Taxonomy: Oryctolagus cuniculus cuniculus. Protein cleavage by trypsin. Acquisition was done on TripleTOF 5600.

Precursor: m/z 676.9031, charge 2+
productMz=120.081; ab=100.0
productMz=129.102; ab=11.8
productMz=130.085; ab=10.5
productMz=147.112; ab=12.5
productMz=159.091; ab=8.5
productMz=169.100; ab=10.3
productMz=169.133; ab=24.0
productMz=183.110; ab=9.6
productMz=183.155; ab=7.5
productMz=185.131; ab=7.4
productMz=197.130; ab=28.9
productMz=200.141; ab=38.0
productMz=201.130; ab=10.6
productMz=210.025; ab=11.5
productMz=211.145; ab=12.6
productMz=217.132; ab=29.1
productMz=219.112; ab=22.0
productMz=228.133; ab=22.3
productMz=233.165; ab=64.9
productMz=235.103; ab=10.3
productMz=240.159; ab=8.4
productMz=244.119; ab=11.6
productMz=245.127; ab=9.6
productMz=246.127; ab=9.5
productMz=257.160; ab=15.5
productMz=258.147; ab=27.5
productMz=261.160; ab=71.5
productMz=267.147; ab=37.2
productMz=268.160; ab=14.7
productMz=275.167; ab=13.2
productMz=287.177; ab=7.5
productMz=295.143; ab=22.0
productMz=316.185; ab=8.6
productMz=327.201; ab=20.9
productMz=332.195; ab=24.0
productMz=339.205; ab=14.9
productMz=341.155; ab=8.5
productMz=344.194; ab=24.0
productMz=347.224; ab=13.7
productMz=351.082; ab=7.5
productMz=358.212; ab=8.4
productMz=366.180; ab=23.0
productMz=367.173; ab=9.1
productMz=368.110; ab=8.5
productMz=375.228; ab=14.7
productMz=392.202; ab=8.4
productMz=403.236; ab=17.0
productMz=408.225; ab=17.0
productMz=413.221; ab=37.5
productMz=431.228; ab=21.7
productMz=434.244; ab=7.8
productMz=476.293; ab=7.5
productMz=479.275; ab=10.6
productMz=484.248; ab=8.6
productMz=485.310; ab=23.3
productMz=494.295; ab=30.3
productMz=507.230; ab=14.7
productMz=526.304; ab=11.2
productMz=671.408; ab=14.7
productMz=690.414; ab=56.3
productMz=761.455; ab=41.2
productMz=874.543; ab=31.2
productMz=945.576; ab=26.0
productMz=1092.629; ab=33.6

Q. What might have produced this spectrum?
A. IFFALAPVFSIK
Confidence in the match: secure

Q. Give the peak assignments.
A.
  120.081 Imm-F
  129.102 y1-H2O
  130.085 y1-NH3
  147.112 y1
  233.165 a2
  261.160 b2
  332.195 internal FAL
  344.194 internal PVF
  347.224 y3
  366.180 internal FFA
  408.225 b3
  431.228 internal PVFS
  476.293 y4-H2O
  494.295 y4
  690.414 y6
  761.455 y7
  874.543 y8
  945.576 y9
  1092.629 y10

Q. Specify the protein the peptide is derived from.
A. Lipase family member J (LIPJ, U3KN43), residues 228 to 239.